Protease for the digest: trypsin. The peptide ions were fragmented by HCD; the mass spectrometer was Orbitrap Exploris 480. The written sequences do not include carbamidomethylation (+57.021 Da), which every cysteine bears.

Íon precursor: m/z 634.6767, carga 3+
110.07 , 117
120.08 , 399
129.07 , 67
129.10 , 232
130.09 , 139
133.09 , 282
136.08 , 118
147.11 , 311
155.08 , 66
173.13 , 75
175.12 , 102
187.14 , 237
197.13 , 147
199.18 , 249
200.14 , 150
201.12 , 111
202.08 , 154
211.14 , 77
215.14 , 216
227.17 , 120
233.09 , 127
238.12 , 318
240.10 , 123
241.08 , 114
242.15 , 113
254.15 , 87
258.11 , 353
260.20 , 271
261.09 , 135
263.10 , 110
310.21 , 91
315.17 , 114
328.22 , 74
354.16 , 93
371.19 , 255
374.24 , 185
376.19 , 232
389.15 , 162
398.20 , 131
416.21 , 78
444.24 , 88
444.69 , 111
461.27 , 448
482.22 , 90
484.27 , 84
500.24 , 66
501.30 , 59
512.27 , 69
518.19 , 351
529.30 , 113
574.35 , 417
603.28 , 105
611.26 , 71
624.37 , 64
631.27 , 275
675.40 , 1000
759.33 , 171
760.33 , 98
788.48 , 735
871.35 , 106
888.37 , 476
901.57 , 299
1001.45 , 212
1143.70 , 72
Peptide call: MEQEIQELLITISNIK
Posterior probability: 99%
Modifications: none
Chemical formula: C83H144N20O28S
Monoisotopic mass: 1901.0180 Da
Mass error: -5.1 ppm
Intensity explained: 72%
Observed mass: 1901.008 Da
Residues whose order the peaks leave open: M1-E2
Assigned peaks: 675.40 is y6+, 788.48 is y7+, 888.37 is b7+, 461.27 is y4+, 574.35 is y5+, 258.11 is EQ internal, 518.19 is b4+, 147.11 is y1+, 901.57 is y8+, 631.27 is b5+, 260.20 is y2+, 371.19 is QEI internal, 199.18 is LL-CO internal, 187.14 is IT-CO internal, 129.10 is y1-H2O+, 215.14 is IT internal, 1001.45 is b8+, 374.24 is y3+, 759.33 is b6+, 389.15 is b3+, 202.08 is SN internal, 197.13 is IT-H2O internal, 130.09 is y1-NH3+, 261.09 is b2+, 233.09 is a2+, 240.10 is EQ-H2O internal, 227.17 is LL internal, 315.17 is ISN internal, 242.15 is IQ internal, 201.12 is IS internal, 871.35 is b7-NH3+, 603.28 is a5+, 444.24 is y4-NH3+, 484.27 is IQEL internal, 173.13 is IS-CO internal, 328.22 is LIT internal, 1143.70 is y10+